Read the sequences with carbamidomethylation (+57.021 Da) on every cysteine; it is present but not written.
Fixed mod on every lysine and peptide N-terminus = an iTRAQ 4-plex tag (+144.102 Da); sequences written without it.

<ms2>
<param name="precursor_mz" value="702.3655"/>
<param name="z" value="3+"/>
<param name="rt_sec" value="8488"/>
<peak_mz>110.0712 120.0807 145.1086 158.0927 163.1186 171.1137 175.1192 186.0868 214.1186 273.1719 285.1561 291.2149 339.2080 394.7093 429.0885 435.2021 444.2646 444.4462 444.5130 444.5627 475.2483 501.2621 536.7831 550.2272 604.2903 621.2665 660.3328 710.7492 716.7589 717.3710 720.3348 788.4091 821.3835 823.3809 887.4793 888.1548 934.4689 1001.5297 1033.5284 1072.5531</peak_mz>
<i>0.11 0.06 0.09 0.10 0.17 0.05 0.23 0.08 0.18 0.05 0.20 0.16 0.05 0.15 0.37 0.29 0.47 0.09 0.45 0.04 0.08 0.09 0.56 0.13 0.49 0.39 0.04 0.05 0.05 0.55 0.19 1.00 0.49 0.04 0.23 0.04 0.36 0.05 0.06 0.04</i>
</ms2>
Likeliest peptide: QMAEIAVNAVLTVADMER, 0.99
Modifications: only the fixed ones; Molecular formula: C86[13C]3H153N24[15N]O29S2; Calculated mass: 2104.0778 Da; Precursor mass error: -1.5 ppm; Explained intensity: 64%; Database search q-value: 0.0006; Protein match: T-complex protein 1 subunit epsilon (CCT5, P48643); Measured neutral mass: 2104.075 Da; Stretches of unproven order: M2-A3, M16-E17
Ion assignments: 145.1086 = intact tag; 158.0927 = y1-NH3; 171.1137 = internal-AV; 175.1192 = y1; 186.0868 = internal-NA; 214.1186 = internal-VN; 273.1719 = b1; 285.1561 = internal-AVN; 435.2021 = y3; 475.2483 = b3; 550.2272 = y4; 604.2903 = b4; 621.2665 = y5; 717.3710 = b5; 720.3348 = y6; 788.4091 = b6; 821.3835 = y7; 887.4793 = b7; 934.4689 = y8; 1001.5297 = b8; 1033.5284 = y9; 1072.5531 = b9

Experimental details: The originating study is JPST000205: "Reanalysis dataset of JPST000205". Organism: Homo sapiens. Sample details: strain: HCT116; material: cells; health: colorectal cancer; itraq mix: metastatic clone (116, 117) vs non-metastatic parent clone (114, 115). Digestion of the proteins employed trypsin. What were the spectra measured on? LTQ Orbitrap Velos.